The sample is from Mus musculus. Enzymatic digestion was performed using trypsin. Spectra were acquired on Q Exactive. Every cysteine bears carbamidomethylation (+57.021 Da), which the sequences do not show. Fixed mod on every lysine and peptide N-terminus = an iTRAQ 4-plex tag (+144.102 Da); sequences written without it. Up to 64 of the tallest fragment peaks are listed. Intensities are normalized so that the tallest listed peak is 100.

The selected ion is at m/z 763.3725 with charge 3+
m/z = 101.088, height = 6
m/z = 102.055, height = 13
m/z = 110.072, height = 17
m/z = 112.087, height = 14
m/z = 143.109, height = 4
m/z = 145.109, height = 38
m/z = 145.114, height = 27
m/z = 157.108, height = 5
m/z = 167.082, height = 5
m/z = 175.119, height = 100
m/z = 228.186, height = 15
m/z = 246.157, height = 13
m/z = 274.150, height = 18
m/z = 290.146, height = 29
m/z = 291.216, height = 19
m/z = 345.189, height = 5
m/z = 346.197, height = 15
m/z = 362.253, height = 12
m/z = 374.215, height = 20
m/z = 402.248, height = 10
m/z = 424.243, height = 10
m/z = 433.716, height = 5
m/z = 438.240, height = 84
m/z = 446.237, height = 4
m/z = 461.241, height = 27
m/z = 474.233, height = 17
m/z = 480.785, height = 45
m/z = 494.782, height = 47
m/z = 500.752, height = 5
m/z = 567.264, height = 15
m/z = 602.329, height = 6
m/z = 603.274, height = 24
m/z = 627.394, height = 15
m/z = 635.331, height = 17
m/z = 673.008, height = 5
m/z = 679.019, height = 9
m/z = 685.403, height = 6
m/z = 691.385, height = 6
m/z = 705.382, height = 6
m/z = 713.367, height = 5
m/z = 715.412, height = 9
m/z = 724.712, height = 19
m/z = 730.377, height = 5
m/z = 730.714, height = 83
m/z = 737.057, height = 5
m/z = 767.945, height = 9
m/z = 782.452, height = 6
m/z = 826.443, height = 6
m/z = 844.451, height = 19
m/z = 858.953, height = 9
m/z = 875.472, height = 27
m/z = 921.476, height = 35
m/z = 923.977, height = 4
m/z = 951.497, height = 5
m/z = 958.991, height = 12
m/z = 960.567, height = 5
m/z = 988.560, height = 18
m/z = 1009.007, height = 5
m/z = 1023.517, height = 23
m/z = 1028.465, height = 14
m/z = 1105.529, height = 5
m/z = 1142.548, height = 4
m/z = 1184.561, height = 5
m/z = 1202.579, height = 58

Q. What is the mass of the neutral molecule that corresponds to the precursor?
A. The neutral mass is 2287.096 Da, from (m/z − 1.00728) × 3.

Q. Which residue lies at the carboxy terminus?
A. Arginine, i.e. R.

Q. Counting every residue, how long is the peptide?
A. Residues: 15.

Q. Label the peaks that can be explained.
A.
mz,ion
102.055,imm(E)
112.087,imm(R-NH3)
145.109,whole tag
157.108,y1-H2O
175.119,y1
246.157,a1
274.150,b1
290.146,y2
345.189,b2
346.197,y4++
402.248,internal EK
438.240,b5++
446.237,a3
461.241,y6++
474.233,b3
494.782,b6++
602.329,internal AEEK
603.274,b4
635.331,b9-H3PO4++
691.385,y4
730.714,prec-H3PO4+++
858.953,y12-H3PO4++
875.472,b5
921.476,y6
958.991,y14-H3PO4++
960.567,a6
988.560,b6
1105.529,y8-H3PO4
1202.579,y9-H3PO4

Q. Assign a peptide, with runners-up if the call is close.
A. EAEEKLPS[Phospho]DTEKEDR (secure, 99%)

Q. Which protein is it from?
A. Reticulon-4 (Rtn4, Q99P72), residues 946 to 960.

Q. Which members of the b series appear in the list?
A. b1, b2, b3, b4, b5 and b6.

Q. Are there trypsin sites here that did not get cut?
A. 2 found, after K5 and K12.